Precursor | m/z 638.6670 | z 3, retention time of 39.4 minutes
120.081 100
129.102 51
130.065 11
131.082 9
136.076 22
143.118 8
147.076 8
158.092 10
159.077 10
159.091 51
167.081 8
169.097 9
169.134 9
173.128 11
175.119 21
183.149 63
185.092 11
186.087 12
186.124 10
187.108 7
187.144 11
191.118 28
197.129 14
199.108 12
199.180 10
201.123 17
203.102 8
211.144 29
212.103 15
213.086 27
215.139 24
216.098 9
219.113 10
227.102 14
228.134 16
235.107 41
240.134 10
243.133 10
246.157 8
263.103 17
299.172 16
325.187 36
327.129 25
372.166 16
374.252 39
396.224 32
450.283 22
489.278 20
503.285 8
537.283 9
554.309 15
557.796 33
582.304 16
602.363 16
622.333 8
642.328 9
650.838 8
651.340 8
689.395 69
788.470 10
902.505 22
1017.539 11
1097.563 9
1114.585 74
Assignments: y1 = 175.119; y2 = 246.157; y3 = 374.252; y4 = 489.278; y5 = 602.363; y6 = 689.395; y7 = 788.470; y8 = 902.505; y9 = 1017.539; y10 = 1114.585; y10^2 = 557.796; y11^2 = 650.838; b2 = 219.113; y1-17 = 158.092; y10-17 = 1097.563; y11-17^2 = 642.328; a2 = 191.118; int AP = 169.097; int SL-28 = 173.128; int PL-28 = 183.149; int PD-28 = 185.092; int NA = 186.087; int VS = 187.108; int SL = 201.123; int PL = 211.144; int PD = 213.086; int LN = 228.134; int LNA = 299.172; int PLN = 325.187; int PDN = 327.129; int NAW = 372.166; int APLN = 396.224; int PLNAW = 582.304; imm F = 120.081; imm W = 159.091; y11^2 M+1 = 651.340
Leading candidate: FAPLNAWPDNVSLDKAR
Posterior probability: 99%
Alternative assignments: none close
Modifications: none | Formula: C87H132N24O25 | Monoisotopic mass: 1912.9795 Da | Cleavages seen: 12 of 16 | From protein: Catalase-peroxidase (katG, A0A177E2R1) | Neutral mass: 1912.979 Da | Residues the ladder does not order: F1-A2, P3-A6

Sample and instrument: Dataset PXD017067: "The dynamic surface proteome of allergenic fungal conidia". Sample conditions: organism: Alternaria alternata; material: resting conidia. The protein sample was treated with trypsin for digestion. Analysis was carried out on Q Exactive.